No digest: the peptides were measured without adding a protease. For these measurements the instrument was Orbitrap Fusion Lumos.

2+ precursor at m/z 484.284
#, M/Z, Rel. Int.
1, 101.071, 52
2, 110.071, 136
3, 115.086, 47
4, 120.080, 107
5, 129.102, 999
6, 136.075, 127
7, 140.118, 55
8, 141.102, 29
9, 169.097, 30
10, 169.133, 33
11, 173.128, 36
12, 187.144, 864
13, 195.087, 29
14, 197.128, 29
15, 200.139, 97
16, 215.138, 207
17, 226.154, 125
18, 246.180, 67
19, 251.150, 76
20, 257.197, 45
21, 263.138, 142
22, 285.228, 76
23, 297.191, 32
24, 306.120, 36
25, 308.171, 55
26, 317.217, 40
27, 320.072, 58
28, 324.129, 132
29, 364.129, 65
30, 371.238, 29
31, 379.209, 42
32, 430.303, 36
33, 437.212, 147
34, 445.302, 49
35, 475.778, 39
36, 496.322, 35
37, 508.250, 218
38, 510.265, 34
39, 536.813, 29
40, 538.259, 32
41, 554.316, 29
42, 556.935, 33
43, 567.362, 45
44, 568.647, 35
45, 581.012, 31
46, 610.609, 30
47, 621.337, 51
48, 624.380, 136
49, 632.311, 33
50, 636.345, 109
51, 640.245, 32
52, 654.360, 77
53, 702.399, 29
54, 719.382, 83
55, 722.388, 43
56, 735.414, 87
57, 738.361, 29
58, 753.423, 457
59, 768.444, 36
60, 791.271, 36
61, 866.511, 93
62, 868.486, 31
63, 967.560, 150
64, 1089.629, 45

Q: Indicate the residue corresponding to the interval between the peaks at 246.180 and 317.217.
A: The residue matching the gap of 71.037 is alanine (A), residue mass 71.037.

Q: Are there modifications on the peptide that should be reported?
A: No, none.

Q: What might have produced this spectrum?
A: TLEGHLAKV [confident]

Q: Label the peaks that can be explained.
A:
* 246.180 = y2
* 317.217 = y3
* 430.303 = y4
* 567.362 = y5
* 624.380 = y6
* 753.423 = y7
* 866.511 = y8
* 215.138 = b2
* 538.259 = b5
* 722.388 = b7
* 735.414 = y7-H2O
* 197.128 = b2-H2O
* 187.144 = a2
* 510.265 = a5
* 967.560 = precursor
* 306.120 = int. EGH-H2O
* 308.171 = int. GHL
* 324.129 = int. EGH
* 379.209 = int. GHLA
* 437.212 = int. LEGH
* 110.071 = Imm-H